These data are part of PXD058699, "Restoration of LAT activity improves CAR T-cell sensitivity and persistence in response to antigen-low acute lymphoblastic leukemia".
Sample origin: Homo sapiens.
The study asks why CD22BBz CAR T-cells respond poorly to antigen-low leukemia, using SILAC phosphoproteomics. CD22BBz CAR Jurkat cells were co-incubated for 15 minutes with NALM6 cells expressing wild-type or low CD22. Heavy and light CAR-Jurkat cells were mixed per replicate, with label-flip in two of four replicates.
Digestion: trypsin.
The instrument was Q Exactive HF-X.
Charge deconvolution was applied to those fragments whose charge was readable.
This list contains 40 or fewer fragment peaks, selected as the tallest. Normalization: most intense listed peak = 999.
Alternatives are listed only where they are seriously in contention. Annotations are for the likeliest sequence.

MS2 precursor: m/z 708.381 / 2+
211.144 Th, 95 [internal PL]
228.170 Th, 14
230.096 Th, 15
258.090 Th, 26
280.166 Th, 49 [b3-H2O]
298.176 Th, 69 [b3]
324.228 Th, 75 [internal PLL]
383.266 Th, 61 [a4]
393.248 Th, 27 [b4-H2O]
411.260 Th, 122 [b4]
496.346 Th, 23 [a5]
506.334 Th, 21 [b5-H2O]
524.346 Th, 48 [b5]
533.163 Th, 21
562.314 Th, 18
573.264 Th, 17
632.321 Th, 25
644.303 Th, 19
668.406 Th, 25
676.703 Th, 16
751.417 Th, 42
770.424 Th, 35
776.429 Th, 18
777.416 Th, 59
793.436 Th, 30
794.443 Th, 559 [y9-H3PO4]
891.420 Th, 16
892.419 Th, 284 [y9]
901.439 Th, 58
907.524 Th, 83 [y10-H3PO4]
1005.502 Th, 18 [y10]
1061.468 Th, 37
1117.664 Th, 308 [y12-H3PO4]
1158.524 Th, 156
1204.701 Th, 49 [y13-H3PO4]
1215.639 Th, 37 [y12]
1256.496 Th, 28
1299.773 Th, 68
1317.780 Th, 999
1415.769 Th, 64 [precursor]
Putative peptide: LSPLLPGGGGR[+6.0201]GS[+79.9663]R[+6.0201] (prob. 90%)
Monoisotopic mass: 1414.7485 Da
Intensity explained: 53%
Backbone bonds with an ion: 4 of 13
From protein: Melanoma inhibitory activity protein 2 (MIA2, Q96PC5)
Measured neutral mass: 1414.747 Da
Residues whose order the peaks leave open: L1-S2, P6-R14